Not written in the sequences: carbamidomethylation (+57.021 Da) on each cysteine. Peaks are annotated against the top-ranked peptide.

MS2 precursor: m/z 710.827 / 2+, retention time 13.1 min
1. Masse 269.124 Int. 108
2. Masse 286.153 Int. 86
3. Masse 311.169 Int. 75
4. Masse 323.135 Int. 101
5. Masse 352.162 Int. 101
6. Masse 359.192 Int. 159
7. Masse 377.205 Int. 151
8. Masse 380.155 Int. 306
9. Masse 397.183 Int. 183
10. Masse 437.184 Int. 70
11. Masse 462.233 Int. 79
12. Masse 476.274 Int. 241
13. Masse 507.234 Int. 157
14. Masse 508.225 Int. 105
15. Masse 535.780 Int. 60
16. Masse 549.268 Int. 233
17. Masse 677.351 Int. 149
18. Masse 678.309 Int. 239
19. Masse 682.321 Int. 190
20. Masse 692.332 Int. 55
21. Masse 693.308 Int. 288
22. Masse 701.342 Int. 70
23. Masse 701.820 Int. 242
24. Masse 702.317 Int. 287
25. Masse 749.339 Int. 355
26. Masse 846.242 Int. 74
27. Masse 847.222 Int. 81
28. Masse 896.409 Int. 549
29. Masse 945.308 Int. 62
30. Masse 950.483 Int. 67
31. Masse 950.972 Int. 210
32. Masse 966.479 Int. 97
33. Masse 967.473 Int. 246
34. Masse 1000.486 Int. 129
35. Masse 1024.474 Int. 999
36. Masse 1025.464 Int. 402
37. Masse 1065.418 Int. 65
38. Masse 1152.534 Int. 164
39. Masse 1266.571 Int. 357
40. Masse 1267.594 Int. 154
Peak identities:
y4: 462.233
y5 +S: 549.268
y6 +E: 678.309
y7 +A: 749.339
y8 +F: 896.409
y10 +GA: 1024.474
y11 +Q: 1152.534
y13 +GG: 1266.571
y14++ +P: 682.321
b4: 269.124
b5 +Q: 397.183
y2-H2O: 286.153
b5-NH3: 380.155
b6-NH3: 437.184
b7-H2O: 507.234
b7-NH3: 508.225
prec-H2O++: 701.820
prec-NH3++: 702.317
Peptide: GPGGQGAFAESSAER
Probability: 99%
Mods: none | Molecular formula: C58H89N19O23 | Monoisotopic mass: 1419.6379 Da | Share of listed intensity explained: 61% | Bond coverage: 9 of 14 | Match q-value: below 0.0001 | Protein's organism: Myxococcus xanthus | Precursor neutral mass: 1419.639 Da | Order taken from the database: G6-A7, S12-R15

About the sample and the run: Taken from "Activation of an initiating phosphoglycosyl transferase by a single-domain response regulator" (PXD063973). Sampled organism(s): Myxococcus xanthus DK 1622. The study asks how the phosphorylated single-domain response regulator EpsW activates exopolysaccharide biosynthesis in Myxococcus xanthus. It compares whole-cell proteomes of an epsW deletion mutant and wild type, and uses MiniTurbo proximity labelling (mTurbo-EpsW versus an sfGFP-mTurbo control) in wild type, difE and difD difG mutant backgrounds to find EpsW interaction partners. Sample conditions: strain: DK1622 background; material: cells. The proteins had been digested by trypsin. The spectra come from Orbitrap Exploris 480, and fragmentation was by HCD.